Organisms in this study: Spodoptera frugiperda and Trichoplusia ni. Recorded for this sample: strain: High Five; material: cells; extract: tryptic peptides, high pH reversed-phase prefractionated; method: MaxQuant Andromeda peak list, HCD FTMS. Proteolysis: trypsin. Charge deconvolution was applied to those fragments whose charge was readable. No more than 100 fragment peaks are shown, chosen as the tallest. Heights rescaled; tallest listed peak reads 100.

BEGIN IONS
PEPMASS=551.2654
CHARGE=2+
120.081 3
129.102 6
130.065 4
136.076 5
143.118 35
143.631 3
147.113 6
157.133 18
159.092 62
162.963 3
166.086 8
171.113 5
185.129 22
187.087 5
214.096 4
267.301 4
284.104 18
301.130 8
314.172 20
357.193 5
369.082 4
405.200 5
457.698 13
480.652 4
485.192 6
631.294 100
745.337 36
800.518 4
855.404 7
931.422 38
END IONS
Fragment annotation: y1 (147.113) | y3 (405.200) | y5 (631.294) | y6 (745.337) | y7 (931.422) | b2 (171.113) | b3 (357.193) | y1-18 (129.102) | y7-17^2+ (457.698) | a2 (143.118) | int. WN (301.130) | int. PEEE (485.192) | immonium W (159.092)
Putative peptide: GLWNPEEEK
Posterior probability: 98%
Calculated monoisotopic mass: 1100.5138 Da | Precursor error: +2.2 ppm | Backbone bonds with an ion: 5 of 8 | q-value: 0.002 | Taxon: Trichoplusia ni | Stretches of unproven order: G1-L2, P5-E6